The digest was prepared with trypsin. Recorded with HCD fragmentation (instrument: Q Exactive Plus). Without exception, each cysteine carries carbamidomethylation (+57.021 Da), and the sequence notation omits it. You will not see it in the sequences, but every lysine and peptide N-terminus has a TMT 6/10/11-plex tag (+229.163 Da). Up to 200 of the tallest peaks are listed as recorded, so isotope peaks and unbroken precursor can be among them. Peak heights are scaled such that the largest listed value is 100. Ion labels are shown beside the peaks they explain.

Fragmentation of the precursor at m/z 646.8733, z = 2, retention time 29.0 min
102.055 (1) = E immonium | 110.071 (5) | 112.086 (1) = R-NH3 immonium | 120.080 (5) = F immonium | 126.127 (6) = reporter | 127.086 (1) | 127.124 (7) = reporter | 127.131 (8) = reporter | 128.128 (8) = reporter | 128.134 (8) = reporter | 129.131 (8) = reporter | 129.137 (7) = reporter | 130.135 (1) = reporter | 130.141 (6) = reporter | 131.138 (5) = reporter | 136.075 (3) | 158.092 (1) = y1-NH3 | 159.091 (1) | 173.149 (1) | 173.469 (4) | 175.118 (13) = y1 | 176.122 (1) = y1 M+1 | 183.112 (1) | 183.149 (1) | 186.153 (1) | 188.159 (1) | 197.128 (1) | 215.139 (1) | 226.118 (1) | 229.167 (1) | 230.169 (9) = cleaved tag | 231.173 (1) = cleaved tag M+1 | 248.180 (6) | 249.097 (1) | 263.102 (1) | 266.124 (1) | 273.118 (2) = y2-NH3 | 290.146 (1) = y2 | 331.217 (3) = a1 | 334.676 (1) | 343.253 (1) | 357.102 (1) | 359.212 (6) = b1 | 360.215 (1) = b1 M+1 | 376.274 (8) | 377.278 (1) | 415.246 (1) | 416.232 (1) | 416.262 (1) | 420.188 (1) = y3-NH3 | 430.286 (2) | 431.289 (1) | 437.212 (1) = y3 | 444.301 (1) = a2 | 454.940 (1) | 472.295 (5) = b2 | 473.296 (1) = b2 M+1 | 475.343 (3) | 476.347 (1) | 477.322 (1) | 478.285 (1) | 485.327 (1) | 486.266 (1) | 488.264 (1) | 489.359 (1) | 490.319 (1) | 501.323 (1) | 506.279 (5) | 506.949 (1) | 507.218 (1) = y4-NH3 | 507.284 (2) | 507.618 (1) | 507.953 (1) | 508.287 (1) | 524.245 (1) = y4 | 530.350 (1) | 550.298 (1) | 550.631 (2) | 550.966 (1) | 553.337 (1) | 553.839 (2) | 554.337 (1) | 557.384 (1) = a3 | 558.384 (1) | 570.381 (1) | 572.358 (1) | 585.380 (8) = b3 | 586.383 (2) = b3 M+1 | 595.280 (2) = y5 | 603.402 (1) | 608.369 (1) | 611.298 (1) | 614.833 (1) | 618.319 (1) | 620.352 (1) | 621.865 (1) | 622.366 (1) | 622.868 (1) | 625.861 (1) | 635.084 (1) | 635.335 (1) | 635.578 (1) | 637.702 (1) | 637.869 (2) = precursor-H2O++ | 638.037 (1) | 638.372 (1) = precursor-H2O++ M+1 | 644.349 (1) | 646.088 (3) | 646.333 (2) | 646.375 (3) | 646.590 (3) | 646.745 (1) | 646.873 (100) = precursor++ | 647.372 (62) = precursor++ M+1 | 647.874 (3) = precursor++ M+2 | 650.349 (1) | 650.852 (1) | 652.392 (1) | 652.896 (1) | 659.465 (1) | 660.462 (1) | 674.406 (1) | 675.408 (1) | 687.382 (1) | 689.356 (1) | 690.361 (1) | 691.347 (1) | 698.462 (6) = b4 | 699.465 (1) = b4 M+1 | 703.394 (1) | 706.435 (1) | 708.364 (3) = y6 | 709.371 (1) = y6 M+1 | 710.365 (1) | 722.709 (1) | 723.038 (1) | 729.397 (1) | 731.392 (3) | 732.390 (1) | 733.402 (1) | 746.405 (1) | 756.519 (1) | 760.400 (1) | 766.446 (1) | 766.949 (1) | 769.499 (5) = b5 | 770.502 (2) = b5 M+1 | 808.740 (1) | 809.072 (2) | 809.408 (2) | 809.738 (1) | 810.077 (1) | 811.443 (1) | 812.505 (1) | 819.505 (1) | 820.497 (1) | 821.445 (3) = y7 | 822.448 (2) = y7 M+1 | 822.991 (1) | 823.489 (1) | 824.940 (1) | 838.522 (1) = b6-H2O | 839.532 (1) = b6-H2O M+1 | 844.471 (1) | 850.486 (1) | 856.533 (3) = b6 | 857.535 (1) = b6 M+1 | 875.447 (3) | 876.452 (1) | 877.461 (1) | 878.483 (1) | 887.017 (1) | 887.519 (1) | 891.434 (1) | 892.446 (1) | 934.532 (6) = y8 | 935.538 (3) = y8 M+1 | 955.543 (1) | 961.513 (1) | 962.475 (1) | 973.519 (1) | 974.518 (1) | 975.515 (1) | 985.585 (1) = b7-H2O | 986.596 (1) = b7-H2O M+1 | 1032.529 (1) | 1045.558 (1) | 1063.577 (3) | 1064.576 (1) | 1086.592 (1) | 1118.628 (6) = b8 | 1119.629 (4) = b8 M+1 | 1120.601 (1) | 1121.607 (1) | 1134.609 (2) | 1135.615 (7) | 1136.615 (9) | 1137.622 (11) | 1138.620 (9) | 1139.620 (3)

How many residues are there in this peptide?
9 residues in total.

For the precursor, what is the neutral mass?
Computed: 1291.732 Da. Method: (m/z − 1.00728) × 2.

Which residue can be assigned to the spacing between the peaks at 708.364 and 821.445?
The match is leucine or isoleucine (L/I): gap 113.081, residue mass 113.084.

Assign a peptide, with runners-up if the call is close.
ELILASFDR
Reliability: confident
Probably mixed in: HDEVVTLFHELGHGIHDLAGR, charge 4, m/z 646.09; its peaks: 416.262 y4 | 611.298 b3 | 710.365 b4 | 975.515 y9 | 1032.529 y10